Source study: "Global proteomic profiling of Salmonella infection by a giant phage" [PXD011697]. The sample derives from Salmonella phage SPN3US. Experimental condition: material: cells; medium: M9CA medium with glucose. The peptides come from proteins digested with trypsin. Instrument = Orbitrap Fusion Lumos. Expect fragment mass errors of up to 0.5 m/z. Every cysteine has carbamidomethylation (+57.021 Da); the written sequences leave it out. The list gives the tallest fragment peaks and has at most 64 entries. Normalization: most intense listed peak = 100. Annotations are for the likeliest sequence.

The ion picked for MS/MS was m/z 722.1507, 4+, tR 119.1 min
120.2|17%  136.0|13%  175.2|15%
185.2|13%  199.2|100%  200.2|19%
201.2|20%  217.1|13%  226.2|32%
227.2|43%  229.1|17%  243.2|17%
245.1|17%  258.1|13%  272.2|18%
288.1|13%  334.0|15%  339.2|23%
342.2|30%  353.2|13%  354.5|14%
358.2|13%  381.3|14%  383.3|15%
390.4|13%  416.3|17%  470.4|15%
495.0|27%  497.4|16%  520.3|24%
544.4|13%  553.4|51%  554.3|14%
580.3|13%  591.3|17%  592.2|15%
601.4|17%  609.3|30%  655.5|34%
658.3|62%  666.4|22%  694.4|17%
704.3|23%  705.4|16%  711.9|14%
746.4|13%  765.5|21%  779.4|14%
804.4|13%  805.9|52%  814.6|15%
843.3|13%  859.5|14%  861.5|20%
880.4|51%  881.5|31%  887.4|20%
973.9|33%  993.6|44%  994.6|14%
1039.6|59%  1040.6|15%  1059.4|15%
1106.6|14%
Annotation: y1 at 175.2; y2 at 288.1; y3 at 416.3; y4 at 553.4; y5 at 666.4; y6 at 765.5; y6^2 at 383.3; y7 at 880.4; y8 at 993.6; y8^2 at 497.4; y9 at 1106.6; y16^2 at 973.9; y21^3 at 805.9; b2 at 227.2; b3 at 342.2; a2 at 199.2; imm. F at 120.2; y4 iso1 at 554.3; y7 iso1 at 881.5; y8 iso1 at 994.6
Top hit: ILDEPTTGLHFADIQQLLDVLHQLR
Estimated confidence: 0.90
Elemental formula: C130H209N35O39
Theoretical neutral mass: 2884.5447 Da
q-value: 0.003
Measured neutral mass: 2884.574 Da
Order taken from the database: P5-L9, H10-Q16